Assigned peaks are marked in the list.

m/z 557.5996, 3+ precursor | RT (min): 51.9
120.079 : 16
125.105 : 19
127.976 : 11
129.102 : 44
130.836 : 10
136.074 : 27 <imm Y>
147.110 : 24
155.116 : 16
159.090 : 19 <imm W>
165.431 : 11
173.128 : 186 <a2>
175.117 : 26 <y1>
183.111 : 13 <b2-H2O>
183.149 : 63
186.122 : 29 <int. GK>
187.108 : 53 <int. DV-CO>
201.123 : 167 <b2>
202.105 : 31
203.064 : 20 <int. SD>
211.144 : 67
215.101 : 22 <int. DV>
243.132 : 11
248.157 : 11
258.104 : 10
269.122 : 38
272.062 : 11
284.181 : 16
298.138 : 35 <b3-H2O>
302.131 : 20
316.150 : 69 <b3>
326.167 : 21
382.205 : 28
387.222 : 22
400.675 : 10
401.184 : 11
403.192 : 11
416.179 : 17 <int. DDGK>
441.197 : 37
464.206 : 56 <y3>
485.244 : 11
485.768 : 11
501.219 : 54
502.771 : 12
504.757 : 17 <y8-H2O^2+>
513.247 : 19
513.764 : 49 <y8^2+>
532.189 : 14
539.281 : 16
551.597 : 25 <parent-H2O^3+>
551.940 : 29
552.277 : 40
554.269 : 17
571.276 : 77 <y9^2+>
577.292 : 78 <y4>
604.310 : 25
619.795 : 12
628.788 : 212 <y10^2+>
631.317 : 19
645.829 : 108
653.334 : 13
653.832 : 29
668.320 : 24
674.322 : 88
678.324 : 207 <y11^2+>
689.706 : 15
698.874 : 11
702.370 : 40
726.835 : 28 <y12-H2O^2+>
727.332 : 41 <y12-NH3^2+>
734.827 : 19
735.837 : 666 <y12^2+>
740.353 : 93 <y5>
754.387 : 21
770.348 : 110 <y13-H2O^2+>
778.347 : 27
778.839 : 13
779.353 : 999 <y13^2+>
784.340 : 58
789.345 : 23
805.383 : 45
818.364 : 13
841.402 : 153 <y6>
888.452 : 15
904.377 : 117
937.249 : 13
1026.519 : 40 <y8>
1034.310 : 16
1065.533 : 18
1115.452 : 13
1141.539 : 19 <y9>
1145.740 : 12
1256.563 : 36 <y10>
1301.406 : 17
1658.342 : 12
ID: LSDVDDGKTYICWR [high, 99%]
PTMs: none; Chemical formula: C73H111N19O24S; Theoretical neutral mass: 1669.7770 Da; Error: -0.0 ppm; Backbone bonds with an ion: 11 of 13; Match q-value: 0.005; Neutral mass: 1669.777 Da

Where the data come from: Source species: Schizosaccharomyces pombe. Proteins were subjected to digestion with trypsin. Spectra were recorded on LTQ Orbitrap Elite using HCD fragmentation.